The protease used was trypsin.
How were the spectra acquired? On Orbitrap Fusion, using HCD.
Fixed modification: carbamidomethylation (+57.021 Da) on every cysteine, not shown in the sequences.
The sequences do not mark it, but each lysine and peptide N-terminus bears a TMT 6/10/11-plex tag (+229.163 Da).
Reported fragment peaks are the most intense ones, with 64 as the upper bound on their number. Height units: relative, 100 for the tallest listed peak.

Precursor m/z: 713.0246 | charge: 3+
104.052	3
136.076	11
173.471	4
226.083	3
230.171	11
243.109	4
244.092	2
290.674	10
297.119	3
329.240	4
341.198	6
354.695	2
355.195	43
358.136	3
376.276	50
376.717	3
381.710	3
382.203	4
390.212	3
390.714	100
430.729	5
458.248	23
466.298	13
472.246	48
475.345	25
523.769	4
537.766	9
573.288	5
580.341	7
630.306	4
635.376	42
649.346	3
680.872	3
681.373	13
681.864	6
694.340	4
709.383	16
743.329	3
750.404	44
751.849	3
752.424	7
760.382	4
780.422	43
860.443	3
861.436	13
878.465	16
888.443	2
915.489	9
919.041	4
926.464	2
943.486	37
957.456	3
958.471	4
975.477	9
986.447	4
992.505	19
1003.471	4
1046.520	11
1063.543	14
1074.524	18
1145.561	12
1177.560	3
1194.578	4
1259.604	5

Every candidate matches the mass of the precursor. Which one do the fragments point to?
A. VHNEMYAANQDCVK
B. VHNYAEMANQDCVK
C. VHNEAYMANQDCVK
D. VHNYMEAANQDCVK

C, VHNEAYMANQDCVK. In terms of matched b and y ions, the counts are 22 for A, 22 for B, 26 for C and 20 for D.

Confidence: firm
Annotation: 376.276 y1, 475.345 y2, 635.376 y3, 750.404 y4, 878.465 y5, 992.505 y6, 1063.543 y7, 1194.578 y8, 329.240 b1, 466.298 b2, 580.341 b3, 290.674 b3++, 709.383 b4, 355.195 b4++, 780.422 b5, 390.714 b5++, 943.486 b6, 472.246 b6++, 1074.524 b7, 537.766 b7++, 1145.561 b8, 573.288 b8++, 1259.604 b9, 630.306 b9++, 694.340 b10++, 751.849 b11++, 860.443 y5-H2O, 861.436 y5-NH3, 430.729 y5-H2O++, 975.477 y6-NH3, 1046.520 y7-NH3, 1177.560 y8-NH3, 381.710 b5-H2O++, 382.203 b5-NH3++, 926.464 b6-NH3, 743.329 b11-NH3++, 752.424 a5, 915.489 a6, 226.083 int. NE-H2O, 243.109 int. NQ, 244.092 int. NE, 358.136 int. NQD, 104.052 Imm-M, 136.076 Imm-Y, 230.171 cleaved tag